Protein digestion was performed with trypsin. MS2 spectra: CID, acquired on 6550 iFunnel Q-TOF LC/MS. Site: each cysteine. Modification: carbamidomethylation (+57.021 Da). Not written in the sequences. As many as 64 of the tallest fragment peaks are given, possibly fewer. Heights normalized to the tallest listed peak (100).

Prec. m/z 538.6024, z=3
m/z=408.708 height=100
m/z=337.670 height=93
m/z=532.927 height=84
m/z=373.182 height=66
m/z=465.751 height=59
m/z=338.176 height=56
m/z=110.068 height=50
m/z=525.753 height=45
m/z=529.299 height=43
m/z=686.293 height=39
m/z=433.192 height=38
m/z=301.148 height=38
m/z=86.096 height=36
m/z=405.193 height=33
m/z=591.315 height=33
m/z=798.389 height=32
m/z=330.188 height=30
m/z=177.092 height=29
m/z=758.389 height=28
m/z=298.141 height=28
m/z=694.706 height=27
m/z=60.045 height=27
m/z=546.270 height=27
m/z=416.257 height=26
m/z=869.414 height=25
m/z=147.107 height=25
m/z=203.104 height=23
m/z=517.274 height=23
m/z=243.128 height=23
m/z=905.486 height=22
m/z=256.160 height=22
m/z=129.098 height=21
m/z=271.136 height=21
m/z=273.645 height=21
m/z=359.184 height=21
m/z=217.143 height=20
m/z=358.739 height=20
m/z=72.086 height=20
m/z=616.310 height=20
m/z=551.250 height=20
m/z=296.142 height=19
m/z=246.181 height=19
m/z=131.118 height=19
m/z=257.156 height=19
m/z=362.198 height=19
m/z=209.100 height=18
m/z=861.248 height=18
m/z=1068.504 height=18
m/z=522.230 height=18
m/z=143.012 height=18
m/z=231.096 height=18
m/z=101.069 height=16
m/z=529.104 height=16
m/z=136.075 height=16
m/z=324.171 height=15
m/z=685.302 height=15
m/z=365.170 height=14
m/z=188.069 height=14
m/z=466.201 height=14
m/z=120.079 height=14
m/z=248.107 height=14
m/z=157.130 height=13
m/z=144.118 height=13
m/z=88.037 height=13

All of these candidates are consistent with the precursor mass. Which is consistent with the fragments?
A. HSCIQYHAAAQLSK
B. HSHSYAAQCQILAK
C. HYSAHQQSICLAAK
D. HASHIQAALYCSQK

Candidate D, HASHIQAALYCSQK. b and y ions that find a matching peak: 0 for A, 0 for B, 0 for C and 12 for D.

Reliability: 0.99
Matched peaks: 362.198 is y(3) | 522.230 is y(4) | 685.302 is y(5) | 798.389 is y(6) | 869.414 is y(7) | 1068.504 is y(9) | 209.100 is b(2) | 433.192 is b(4) | 546.270 is b(5) | 273.645 is b(5)++ | 337.670 is b(6)++ | 373.182 is b(7)++ | 408.708 is b(8)++ | 525.753 is y(9)-H2O++ | 532.927 is parent-NH3+++ | 271.136 is internal-QAA | 60.045 is imm. S | 86.096 is imm. L/I | 110.068 is imm. H | 136.075 is imm. Y